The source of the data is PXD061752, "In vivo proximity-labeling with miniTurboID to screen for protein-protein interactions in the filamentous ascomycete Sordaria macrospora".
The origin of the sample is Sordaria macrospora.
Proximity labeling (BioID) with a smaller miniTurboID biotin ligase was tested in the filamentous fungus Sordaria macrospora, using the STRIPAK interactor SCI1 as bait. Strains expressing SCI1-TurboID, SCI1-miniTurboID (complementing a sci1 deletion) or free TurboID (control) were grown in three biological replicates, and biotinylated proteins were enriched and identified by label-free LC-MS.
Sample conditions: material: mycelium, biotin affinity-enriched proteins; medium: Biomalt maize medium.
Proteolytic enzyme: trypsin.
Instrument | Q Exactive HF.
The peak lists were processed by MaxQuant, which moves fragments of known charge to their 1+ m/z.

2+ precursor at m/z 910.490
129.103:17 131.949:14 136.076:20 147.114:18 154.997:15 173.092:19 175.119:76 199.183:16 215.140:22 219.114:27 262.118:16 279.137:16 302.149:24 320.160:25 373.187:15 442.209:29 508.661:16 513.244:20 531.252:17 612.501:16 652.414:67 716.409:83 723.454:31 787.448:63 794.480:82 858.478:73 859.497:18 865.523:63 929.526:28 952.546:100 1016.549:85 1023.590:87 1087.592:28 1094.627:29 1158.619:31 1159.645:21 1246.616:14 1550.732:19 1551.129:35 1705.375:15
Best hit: FATASALAASAAAPLLM(+15.99)AR, confident, 99%
Modifications: oxidation on M17 | Monoisotopic mass: 1818.9662 Da | Matched intensity: 62% | Bonds covered: 10 of 18 | Protein match: Large ribosomal subunit protein uL4 C-terminal domain-containing protein (SMACR_02606, A0A8S9A057) | Species: Sordaria macrospora | Precursor neutral mass: 1818.965 Da
Matched peaks:
175.119: y1
716.409: y6
787.448: y7
858.478: y8
929.526: y9
1016.549: y10
1087.592: y11
1158.619: y12
219.114: b2
320.160: b3
652.414: y6-CH4SO
723.454: y7-CH4SO
865.523: y9-CH4SO
1023.590: y11-CH4SO
1094.627: y12-CH4SO
302.149: b3-H2O
373.187: b4-H2O
531.252: b6-H2O
173.092: AT internal